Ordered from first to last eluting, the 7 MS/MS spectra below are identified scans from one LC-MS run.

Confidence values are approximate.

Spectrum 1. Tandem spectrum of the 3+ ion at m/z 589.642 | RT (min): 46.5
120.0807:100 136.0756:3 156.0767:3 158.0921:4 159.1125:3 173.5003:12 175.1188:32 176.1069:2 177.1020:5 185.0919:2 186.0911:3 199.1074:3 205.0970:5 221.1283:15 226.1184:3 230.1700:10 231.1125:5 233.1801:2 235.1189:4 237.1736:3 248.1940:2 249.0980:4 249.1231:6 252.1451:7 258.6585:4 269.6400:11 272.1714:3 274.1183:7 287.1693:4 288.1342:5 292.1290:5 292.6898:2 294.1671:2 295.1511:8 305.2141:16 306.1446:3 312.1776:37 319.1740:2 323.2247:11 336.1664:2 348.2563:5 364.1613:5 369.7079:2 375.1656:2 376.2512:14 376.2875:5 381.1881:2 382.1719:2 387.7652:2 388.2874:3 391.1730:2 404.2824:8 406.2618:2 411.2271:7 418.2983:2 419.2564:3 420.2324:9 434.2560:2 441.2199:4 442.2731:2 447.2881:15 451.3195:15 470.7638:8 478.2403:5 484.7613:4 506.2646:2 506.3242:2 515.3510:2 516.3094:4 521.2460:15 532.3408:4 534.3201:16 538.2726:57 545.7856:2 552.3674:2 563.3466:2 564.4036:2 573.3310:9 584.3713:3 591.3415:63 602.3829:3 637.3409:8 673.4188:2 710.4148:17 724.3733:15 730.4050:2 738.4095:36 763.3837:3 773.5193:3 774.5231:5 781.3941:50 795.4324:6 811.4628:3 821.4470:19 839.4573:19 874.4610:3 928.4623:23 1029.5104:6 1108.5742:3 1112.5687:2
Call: [+304.2071]-AASGFTFGSVPEHR (0.99)
Molecular formula: C73[13C]7H120N20[15N]2O23 | Matched intensity: 75% | Order not shown by the fragments: none
Fragment ions: 120.0807 imm(F); 158.0921 y1-NH3; 175.1188 y1; 177.1020 internal GF-CO; 205.0970 internal GF; 221.1283 internal FT-CO; 231.1125 internal FT-H2O; 249.1231 internal FT; 269.6400 y4 2+; 274.1183 internal SGF-H2O; 288.1342 internal GFT-H2O; 292.1290 internal SGF; 294.1671 y2-H2O; 295.1511 y2-NH3; 305.2141 cleaved tag; 306.1446 internal GFT; 312.1776 y2; 319.1740 y5 2+; 348.2563 a1; 364.1613 internal PEH; 376.2512 b1; 441.2199 y3; 447.2881 b2; 506.3242 a3; 516.3094 b3-H2O; 521.2460 y4-NH3; 534.3201 b3; 538.2726 y4; 563.3466 a4; 573.3310 b4-H2O; 591.3415 b4; 637.3409 y5; 710.4148 a5; 724.3733 y6; 738.4095 b5; 763.3837 y7-H2O; 781.3941 y7; 811.4628 a6; 821.4470 b6-H2O; 839.4573 b6; 928.4623 y8; 1029.5104 y9; 1112.5687 b9-H2O

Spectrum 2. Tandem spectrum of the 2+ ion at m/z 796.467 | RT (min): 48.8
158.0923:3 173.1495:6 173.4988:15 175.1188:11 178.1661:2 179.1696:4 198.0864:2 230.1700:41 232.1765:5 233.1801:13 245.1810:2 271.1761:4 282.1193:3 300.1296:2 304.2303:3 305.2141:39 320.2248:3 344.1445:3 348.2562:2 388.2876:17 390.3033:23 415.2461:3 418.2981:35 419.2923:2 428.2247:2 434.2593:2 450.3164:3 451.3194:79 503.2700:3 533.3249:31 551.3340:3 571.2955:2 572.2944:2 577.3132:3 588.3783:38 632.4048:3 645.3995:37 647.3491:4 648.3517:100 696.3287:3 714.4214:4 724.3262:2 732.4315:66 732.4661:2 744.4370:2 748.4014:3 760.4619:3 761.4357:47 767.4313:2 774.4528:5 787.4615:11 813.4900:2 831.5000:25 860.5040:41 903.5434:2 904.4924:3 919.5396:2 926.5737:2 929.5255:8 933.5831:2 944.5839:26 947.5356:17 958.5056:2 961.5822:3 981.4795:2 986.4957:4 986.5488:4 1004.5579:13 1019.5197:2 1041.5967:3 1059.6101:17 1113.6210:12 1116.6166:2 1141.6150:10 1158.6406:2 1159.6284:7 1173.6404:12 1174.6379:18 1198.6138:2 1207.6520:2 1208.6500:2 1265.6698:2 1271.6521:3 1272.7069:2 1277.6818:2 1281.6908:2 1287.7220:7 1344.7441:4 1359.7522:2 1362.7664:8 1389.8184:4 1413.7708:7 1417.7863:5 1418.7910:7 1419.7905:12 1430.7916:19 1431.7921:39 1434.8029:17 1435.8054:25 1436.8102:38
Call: [+304.2071]-IDDIVSGHK[+304.2071] (0.99)
Molecular formula: C58[13C]14H120N14[15N]4O21 | Matched intensity: 62% | Order not shown by the fragments: none
Fragment ions: 282.1193 internal SGH; 305.2141 cleaved tag; 344.1445 internal DDI; 390.3033 a1; 418.2981 b1; 451.3194 y1; 533.3249 b2; 588.3783 y2; 645.3995 y3; 648.3517 b3; 714.4214 y4-H2O; 732.4315 y4; 761.4357 b4; 787.4615 parent-H2O 2+; 813.4900 y5-H2O; 831.5000 y5; 860.5040 b5; 919.5396 a6; 926.5737 y6-H2O; 929.5255 b6-H2O; 944.5839 y6; 947.5356 b6; 986.5488 b7-H2O; 1004.5579 b7; 1041.5967 y7-H2O; 1059.6101 y7; 1113.6210 a8; 1141.6150 b8; 1174.6379 y8

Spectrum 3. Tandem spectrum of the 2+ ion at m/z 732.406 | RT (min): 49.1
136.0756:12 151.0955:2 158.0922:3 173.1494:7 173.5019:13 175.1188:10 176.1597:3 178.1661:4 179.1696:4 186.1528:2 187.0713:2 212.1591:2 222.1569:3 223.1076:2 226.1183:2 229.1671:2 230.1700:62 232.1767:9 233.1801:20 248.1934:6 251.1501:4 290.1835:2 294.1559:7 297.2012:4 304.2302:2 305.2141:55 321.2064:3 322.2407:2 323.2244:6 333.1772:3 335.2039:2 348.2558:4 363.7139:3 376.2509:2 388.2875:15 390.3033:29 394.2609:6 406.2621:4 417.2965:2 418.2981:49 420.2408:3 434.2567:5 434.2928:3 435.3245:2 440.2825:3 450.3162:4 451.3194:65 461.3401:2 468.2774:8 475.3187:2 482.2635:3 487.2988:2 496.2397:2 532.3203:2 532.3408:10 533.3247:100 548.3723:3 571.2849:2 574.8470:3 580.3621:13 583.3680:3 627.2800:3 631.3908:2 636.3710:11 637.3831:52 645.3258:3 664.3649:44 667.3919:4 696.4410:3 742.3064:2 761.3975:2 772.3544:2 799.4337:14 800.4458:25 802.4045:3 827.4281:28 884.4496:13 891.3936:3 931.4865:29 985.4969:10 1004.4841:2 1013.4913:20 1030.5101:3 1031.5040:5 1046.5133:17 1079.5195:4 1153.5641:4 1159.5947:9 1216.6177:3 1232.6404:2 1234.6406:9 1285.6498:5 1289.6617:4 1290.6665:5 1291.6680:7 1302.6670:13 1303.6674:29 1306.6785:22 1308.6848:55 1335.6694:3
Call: [+304.2071]-LDMYGEK[+304.2071] (0.99)
Molecular formula: C53[13C]14H108N10[15N]4O19S | Matched intensity: 54% | Order not shown by the fragments: none
Fragment ions: 136.0756 imm(Y); 187.0713 internal GE; 305.2141 cleaved tag; 390.3033 a1; 418.2981 b1; 434.2928 y1-NH3; 451.3194 y1; 533.3247 b2; 580.3621 y2; 636.3710 a3; 637.3831 y3; 664.3649 b3; 799.4337 a4; 800.4458 y4; 827.4281 b4; 884.4496 b5; 931.4865 y5; 985.4969 a6; 1013.4913 b6; 1046.5133 y6

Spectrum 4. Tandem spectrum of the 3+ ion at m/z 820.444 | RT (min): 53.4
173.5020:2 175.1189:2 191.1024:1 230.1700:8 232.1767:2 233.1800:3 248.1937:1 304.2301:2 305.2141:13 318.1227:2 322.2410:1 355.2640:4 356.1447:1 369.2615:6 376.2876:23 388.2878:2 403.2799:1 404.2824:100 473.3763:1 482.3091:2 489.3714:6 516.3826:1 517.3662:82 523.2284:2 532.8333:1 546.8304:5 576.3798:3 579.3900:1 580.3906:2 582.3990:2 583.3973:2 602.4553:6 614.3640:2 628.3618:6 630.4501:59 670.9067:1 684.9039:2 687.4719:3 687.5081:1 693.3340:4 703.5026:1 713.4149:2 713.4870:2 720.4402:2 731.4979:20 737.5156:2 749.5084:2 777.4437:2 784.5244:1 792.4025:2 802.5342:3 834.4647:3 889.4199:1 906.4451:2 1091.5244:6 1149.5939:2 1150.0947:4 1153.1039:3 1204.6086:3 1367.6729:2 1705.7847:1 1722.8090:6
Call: [+304.2071]-K[+304.2071]PEEYIGQNVGLSTC[+57.0215]R (0.90)
Molecular formula: C94[13C]14H177N25[15N]4O33S | Matched intensity: 18% | Order not shown by the fragments: P2-E3, G11-L12, S13-C15
Fragment ions: 175.1189 y1; 305.2141 cleaved tag; 318.1227 y2-NH3; 369.2615 b1 2+; 482.3091 b3 2+; 523.2284 y4; 546.8304 b4 2+; 628.3618 b5 2+; 684.9039 b6 2+; 693.3340 y6; 713.4149 b7 2+; 737.5156 b1; 777.4437 b8 2+; 792.4025 y7; 834.4647 b9 2+; 889.4199 y8-NH3; 906.4451 y8; 1091.5244 y10; 1204.6086 y11; 1367.6729 y12; 1705.7847 y15-NH3; 1722.8090 y15

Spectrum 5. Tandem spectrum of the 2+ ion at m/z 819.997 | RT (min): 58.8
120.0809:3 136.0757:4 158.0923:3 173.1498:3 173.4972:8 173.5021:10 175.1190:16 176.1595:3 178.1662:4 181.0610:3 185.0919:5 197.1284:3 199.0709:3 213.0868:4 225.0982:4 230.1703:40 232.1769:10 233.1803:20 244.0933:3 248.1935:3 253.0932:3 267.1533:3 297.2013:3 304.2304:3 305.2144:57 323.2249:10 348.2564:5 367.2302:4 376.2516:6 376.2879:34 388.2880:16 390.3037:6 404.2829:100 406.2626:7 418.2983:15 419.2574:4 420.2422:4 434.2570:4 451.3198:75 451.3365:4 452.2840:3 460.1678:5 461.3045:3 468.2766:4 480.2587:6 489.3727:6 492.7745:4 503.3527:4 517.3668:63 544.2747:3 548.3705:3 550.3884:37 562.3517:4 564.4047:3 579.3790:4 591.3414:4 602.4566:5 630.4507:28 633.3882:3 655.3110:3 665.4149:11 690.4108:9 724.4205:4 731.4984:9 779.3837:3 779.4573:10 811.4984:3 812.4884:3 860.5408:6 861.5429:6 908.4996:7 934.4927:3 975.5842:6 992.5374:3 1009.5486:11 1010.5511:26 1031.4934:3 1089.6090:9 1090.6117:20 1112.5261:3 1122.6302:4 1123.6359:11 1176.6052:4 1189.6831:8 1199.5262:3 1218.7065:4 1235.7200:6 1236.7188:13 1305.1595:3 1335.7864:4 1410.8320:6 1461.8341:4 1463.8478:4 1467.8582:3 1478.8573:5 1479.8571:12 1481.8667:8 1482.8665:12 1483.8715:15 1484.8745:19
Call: [+304.2071]-VLITENDVK[+304.2071] (0.99)
Molecular formula: C61[13C]14H129N13[15N]4O22 | Matched intensity: 49% | Order not shown by the fragments: none
Fragment ions: 244.0933 internal EN; 305.2144 cleaved tag; 376.2879 a1; 404.2829 b1; 451.3198 y1; 460.1678 internal TEND; 489.3727 a2; 517.3668 b2; 550.3884 y2; 602.4566 a3; 630.4507 b3; 665.4149 y3; 731.4984 b4; 779.4573 y4; 860.5408 b5; 861.5429 b5 iso1; 908.4996 y5; 1009.5486 y6; 1089.6090 b7; 1122.6302 y7; 1235.7200 y8

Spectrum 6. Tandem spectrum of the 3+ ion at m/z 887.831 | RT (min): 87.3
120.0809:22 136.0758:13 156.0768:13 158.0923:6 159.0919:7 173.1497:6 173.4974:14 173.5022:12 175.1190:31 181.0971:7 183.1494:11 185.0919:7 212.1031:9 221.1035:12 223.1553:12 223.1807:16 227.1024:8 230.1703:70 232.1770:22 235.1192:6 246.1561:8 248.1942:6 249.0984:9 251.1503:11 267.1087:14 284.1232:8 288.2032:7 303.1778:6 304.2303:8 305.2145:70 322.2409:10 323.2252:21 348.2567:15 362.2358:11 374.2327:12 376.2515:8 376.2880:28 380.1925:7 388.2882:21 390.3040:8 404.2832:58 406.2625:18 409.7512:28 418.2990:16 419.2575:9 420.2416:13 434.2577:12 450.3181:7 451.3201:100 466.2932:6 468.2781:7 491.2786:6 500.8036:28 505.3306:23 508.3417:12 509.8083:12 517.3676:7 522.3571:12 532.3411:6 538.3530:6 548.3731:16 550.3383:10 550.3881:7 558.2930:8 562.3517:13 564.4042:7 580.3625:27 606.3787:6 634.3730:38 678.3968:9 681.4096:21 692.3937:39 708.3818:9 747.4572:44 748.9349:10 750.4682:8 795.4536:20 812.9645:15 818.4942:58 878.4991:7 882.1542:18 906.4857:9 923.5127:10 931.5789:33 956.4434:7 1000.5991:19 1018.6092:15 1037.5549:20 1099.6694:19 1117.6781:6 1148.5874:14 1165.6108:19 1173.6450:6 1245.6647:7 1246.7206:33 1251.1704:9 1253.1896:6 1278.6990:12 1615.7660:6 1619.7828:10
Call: [+304.2071]-VTELALSVEHLQNQNTEK[+304.2071] (0.99)
Molecular formula: C103[13C]14H195N27[15N]4O38 | Matched intensity: 53% | Order not shown by the fragments: none
Fragment ions: 223.1553 internal HL-CO; 249.0984 internal EH-H2O; 251.1503 internal HL; 267.1087 internal EH; 305.2145 cleaved tag; 376.2880 a1; 380.1925 internal EHL; 404.2832 b1; 451.3201 y1; 505.3306 b2; 562.3517 y2-H2O; 580.3625 y2; 606.3787 a3; 634.3730 b3; 681.4096 y3; 692.3937 b10 2+; 708.3818 y9 2+; 747.4572 b4; 748.9349 b11 2+; 795.4536 y4; 812.9645 b12 2+; 818.4942 b5; 882.1542 parent-NH3 3+; 906.4857 y5-NH3; 923.5127 y5; 931.5789 b6; 1000.5991 b7-H2O; 1018.6092 b7; 1037.5549 y6; 1099.6694 b8-H2O; 1117.6781 b8; 1148.5874 y7-NH3; 1165.6108 y7; 1246.7206 b9; 1278.6990 y8

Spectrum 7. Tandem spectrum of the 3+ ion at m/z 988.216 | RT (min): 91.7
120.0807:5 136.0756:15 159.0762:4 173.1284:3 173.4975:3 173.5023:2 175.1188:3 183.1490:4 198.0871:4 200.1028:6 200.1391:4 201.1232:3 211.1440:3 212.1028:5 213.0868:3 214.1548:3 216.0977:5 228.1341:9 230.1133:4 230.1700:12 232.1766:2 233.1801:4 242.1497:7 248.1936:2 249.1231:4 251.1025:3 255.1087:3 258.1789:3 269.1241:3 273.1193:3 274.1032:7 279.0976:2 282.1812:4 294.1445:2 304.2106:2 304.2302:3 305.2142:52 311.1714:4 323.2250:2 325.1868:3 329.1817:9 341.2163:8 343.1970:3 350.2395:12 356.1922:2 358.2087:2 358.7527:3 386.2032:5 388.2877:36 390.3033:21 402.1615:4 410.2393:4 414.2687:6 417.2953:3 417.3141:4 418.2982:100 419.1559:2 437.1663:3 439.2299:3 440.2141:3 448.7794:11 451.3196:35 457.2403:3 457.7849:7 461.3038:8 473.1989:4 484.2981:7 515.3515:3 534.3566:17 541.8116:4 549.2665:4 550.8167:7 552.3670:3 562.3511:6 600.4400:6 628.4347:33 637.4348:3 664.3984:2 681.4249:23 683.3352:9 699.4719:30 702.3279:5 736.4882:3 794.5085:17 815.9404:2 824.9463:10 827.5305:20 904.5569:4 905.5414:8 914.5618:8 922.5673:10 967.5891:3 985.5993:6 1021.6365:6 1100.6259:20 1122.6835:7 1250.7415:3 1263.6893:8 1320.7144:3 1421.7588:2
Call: [+304.2071]-LPLAQSADYGTNLQTVQLFM[+15.9949]K[+304.2071] (0.90)
Molecular formula: C121[13C]14H218N28[15N]4O39S | Matched intensity: 63% | Order not shown by the fragments: N12-M20
Fragment ions: 120.0807 imm(F); 136.0756 imm(Y); 255.1087 internal GTN-H2O; 273.1193 internal GTN; 274.1032 internal SAD; 282.1812 internal PLA; 305.2142 cleaved tag; 311.1714 internal TNL-H2O; 325.1868 internal LQT-H2O; 329.1817 internal TNL; 341.2163 internal VQL; 343.1970 internal LQT; 356.1922 internal NLQ; 386.2032 internal GTNL; 390.3033 a1; 402.1615 internal QSAD; 410.2393 internal PLAQ; 418.2982 b1; 437.1663 internal SADY; 451.3196 y1; 457.2403 internal TNLQ; 515.3515 b2; 534.3566 y2-CH4SO; 600.4400 a3; 628.4347 b3; 681.4249 y3-CH4SO; 699.4719 b4; 794.5085 y4-CH4SO; 827.5305 b5; 914.5618 b6; 922.5673 y5-CH4SO; 967.5891 b7-H2O; 985.5993 b7; 1021.6365 y6-CH4SO; 1100.6259 b8; 1122.6835 y7-CH4SO; 1250.7415 y8-CH4SO; 1263.6893 b9; 1320.7144 b10; 1421.7588 b11

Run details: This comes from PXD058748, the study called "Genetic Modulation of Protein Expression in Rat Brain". The material is from Rattus norvegicus. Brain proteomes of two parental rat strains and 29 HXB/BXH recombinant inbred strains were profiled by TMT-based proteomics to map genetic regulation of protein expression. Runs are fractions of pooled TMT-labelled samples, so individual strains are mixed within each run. enzyme=trypsin. Measured on Orbitrap Fusion (HCD).